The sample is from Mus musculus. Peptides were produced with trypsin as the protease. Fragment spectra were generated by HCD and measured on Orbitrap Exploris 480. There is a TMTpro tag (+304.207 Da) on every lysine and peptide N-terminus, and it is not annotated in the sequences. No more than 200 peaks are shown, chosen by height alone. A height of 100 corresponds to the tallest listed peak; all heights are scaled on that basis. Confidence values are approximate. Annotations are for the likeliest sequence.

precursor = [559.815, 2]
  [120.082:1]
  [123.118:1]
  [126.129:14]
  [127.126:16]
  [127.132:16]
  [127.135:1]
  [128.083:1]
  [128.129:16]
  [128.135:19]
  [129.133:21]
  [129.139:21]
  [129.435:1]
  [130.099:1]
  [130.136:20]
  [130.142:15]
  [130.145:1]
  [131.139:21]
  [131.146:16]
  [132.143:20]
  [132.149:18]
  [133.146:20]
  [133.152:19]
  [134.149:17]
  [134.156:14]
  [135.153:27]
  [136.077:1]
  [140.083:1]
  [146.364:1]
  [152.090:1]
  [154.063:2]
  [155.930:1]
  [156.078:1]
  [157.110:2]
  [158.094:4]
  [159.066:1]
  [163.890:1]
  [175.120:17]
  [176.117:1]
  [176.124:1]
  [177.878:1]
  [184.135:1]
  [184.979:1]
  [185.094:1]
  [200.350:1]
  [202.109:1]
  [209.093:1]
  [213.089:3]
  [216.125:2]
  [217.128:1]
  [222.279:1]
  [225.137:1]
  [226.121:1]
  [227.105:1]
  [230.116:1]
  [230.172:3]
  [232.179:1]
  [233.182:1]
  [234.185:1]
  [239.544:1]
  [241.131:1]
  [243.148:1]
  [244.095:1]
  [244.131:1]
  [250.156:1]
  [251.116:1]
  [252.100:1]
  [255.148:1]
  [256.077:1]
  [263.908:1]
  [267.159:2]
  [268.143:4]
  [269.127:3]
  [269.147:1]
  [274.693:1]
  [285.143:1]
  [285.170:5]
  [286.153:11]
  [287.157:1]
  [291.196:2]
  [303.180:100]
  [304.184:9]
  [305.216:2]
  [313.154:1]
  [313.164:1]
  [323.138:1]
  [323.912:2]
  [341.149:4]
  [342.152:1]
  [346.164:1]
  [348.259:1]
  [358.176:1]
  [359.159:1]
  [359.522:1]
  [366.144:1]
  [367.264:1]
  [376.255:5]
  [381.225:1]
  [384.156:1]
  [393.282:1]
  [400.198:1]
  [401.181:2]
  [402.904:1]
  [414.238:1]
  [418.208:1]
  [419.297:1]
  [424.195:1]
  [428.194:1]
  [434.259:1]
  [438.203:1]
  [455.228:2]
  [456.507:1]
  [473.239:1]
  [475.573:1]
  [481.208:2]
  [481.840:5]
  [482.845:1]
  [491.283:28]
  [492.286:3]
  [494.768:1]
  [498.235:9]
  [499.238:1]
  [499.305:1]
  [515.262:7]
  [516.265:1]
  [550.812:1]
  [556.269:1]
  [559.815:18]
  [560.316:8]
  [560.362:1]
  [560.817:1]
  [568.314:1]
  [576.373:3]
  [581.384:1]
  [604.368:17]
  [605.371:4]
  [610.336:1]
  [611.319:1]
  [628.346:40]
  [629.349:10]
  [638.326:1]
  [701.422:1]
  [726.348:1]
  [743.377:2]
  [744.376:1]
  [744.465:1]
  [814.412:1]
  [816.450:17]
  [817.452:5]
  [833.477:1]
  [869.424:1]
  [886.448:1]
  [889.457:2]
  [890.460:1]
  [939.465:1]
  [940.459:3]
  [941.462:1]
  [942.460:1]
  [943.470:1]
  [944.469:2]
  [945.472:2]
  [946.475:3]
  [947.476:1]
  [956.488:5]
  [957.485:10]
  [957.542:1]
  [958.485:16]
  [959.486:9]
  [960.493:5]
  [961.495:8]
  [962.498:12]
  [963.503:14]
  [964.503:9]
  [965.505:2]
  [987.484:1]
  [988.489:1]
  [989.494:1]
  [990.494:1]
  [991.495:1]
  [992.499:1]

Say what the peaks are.
y1+ at 175.120, y2+ at 303.180, y3+ at 418.208, y4+ at 515.262, y5+ at 628.346, y6+ at 743.377, b1+ at 376.255, b2+ at 491.283, b3+ at 604.368, b4+ at 701.422, b5+ at 816.450, y1-H2O+ at 157.110, y1-NH3+ at 158.094, y2-H2O+ at 285.170, y2-NH3+ at 286.153, y3-H2O+ at 400.198, y3-NH3+ at 401.181, y4-NH3+ at 498.235, y5-H2O+ at 610.336, y5-NH3+ at 611.319, y6-NH3+ at 726.348, a1+ at 348.259, a3+ at 576.373, prec-H2O++ at 550.812, prec++ at 559.815, internal PD-CO at 185.094, internal PD at 213.089, internal DQ at 244.095, internal PDQ at 341.149, intact tag at 305.216, reporter at 126.129, reporter at 127.126, reporter at 127.132, reporter at 127.135, reporter at 128.129, reporter at 128.135, reporter at 129.133, reporter at 129.139, reporter at 130.136, reporter at 130.142, reporter at 130.145, reporter at 131.139, reporter at 131.146, reporter at 132.143, reporter at 132.149, reporter at 133.146, reporter at 133.152, reporter at 134.149, reporter at 134.156, reporter at 135.153, y1+ 13C at 176.124, y2-NH3+ 13C at 287.157, y2+ 13C at 304.184, internal PDQ 13C at 342.152, b2+ 13C at 492.286, y4-NH3+ 13C at 499.238, y4+ 13C at 516.265, prec++ 13C at 560.316, prec++ 13C2 at 560.817, b3+ 13C at 605.371, y5+ 13C at 629.349, y6+ 13C at 744.376, b5+ 13C at 817.452

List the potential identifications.
1. ADLPDQR (confidence 99%)

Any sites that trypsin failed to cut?
None were missed.

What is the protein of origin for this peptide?
Ras-related protein Rab-27B (Rab27b, Q99P58), residues 135 to 141.

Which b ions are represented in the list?
b1, b2, b3, b4 and b5.

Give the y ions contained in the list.
y1, y2, y3, y4, y5 and y6.